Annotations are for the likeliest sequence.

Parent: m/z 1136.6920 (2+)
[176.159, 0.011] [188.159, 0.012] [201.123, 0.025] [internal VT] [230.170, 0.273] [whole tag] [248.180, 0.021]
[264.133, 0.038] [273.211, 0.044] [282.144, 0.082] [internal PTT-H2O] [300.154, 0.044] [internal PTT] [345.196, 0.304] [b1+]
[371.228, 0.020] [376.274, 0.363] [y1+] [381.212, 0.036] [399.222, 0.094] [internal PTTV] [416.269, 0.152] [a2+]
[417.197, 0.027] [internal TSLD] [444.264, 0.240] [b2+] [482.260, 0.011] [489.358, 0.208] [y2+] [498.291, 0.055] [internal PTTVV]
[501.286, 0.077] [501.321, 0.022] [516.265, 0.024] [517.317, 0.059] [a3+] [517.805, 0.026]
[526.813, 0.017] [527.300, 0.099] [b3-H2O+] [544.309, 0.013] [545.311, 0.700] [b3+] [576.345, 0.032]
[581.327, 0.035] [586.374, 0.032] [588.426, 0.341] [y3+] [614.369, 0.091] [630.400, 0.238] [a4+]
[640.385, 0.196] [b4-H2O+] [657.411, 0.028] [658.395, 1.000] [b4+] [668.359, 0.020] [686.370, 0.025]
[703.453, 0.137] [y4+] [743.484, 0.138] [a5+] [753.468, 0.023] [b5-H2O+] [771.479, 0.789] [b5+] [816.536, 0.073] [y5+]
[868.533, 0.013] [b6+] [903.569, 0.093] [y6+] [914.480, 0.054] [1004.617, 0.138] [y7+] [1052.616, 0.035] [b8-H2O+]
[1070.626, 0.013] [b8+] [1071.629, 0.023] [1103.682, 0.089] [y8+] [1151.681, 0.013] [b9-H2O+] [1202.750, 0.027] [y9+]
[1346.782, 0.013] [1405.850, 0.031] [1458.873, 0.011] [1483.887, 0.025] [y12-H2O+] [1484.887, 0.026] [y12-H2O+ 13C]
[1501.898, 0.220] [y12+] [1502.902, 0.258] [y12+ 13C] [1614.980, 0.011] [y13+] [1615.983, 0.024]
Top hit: (tmt)-DVTLLPTTVVTSLDVIK(tmt), probability 99%
Modified residues: a TMT 6/10/11-plex tag on the N-terminus and a TMT 6/10/11-plex tag on K17
Error: -0.5 ppm
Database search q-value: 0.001
Protein match: Muscle-specific protein 300 kDa, isoform G (Msp300, M9MRJ4)
Residues: 1680-1696
Precursor neutral mass: 2271.369 Da
Order taken from the database: none

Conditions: Taxon: Drosophila melanogaster. Sample conditions: run type: fraction series; strain: w1118; material: thorax (skeletal muscle), male; mixed conditions: age 1 week and 8 weeks; fraction: 3. Digest: trypsin. Instrument: Orbitrap Fusion, HCD.